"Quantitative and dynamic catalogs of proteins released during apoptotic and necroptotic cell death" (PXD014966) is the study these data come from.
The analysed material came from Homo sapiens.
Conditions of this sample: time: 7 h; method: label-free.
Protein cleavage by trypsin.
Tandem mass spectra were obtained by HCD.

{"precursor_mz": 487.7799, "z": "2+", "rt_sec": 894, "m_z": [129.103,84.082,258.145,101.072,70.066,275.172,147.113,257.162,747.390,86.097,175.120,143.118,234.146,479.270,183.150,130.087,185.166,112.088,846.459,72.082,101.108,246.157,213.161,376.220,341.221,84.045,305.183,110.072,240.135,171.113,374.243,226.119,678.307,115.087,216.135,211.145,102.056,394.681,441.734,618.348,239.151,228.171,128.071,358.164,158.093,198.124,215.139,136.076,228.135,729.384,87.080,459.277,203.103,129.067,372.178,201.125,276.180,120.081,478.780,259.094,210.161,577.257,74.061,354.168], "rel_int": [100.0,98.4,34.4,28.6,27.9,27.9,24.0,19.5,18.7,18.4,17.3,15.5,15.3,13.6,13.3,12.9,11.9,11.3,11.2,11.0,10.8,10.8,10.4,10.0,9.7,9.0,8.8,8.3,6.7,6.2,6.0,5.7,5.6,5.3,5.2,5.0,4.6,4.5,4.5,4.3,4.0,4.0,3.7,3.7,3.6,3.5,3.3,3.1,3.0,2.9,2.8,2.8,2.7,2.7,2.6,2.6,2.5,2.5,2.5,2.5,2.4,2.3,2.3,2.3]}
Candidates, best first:
* KEVIEQTK | 80%
Precursor neutral mass: 973.545 Da
Marked peaks: 147.113 [y1]; 376.220 [y3]; 618.348 [y5]; 846.459 [y7]; 258.145 [b2]; 129.103 [y1-H2O]; 130.087 [y1-NH3]; 240.135 [b2-H2O]; 101.108 [a1]; 478.780 [precursor-H2O^2]; 479.270 [precursor-NH3^2]; 72.082 [V immonium]; 74.061 [T immonium]; 84.045 [E-H2O immonium]; 84.082 [K-NH3 immonium]; 86.097 [L/I immonium]; 101.072 [Q immonium]; 102.056 [E immonium]